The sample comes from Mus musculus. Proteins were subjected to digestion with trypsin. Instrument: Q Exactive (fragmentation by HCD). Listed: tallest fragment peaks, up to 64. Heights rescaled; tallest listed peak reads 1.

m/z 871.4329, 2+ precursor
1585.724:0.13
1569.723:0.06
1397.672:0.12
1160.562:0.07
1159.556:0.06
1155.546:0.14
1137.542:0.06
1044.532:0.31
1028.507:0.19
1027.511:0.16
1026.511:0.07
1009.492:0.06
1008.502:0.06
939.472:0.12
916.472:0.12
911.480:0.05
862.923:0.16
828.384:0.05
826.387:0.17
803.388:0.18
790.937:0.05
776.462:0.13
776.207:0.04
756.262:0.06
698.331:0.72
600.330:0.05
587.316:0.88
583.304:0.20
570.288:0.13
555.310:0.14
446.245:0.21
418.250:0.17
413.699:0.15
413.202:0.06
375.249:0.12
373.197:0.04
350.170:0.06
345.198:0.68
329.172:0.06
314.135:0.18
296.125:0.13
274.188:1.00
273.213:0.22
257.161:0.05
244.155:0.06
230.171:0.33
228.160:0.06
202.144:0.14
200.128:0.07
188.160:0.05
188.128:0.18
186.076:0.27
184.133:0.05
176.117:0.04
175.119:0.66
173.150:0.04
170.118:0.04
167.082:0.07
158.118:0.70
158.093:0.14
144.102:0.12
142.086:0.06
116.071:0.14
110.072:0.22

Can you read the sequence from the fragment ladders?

From precursor m/z 871.4329 and charge 2+, the neutral mass comes to 1740.851 Da.

y ladder (C-terminus first), start = water + proton (19.018):
y1 175.119: +156.101 = R
y2 274.188: +99.069 = V
y? 587.316: +313.128 = residues left unassigned
y? 803.388: +216.072 = a gap, perhaps D + T, or E + S
y? 916.472: +113.084 = L/I
y? 1044.532: +128.060 = Q
y? 1159.556: +115.024 = D
y? 1397.672: +238.116 = a gap, perhaps H + T
Between the last y ion and the whole peptide (MH+): 344.19 = D with the terminal +229.16

Take a proton (1.007) as the start and read the b series from the N-terminus:
b1 345.198: +344.191 = D with the terminal +229.16
b2 446.245: +101.047 = T
b3 583.304: +137.059 = H
b4 698.331: +115.027 = D
b5 826.387: +128.056 = Q
b6 939.472: +113.085 = L/I
b7 1026.511: +87.039 = S
b8 1155.546: +129.035 = E

So far the sequence reads (+229.16)-DTHDQLSE<313.128>VR, with masses in place of the unread parts. Read L as L or I.

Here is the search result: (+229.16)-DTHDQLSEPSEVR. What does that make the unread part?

- PSE: calculated 313.127, observed 313.128
Its calculated mass is 1740.848 Da, and the precursor gives 1740.851.

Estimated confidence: 99%
Fragment matches: y2 (274.188), y5 (587.316), b4 (698.331), b1 (345.198), y1 (175.119), whole tag (230.171), y9 (1044.532), immonium H (110.072), b2 (446.245), b3 (583.304), y9-17+i (1028.507), int(SEP) (314.135), y7 (803.388), a2 (418.250), b5 (826.387), y9-17 (1027.511), precursor-17^2 (862.923), y1-17 (158.093), b8 (1155.546), a3 (555.310), y5-17 (570.288), int(SEP-18) (296.125), b6 (939.472), y12 (1397.672), y8 (916.472), b7 (1026.511), y10+i (1160.562), b8-18 (1137.542), y10 (1159.556), y6-17^2 (350.170), b7-18 (1008.502), int(PSEV) (413.202), y2-17 (257.161), a6 (911.480)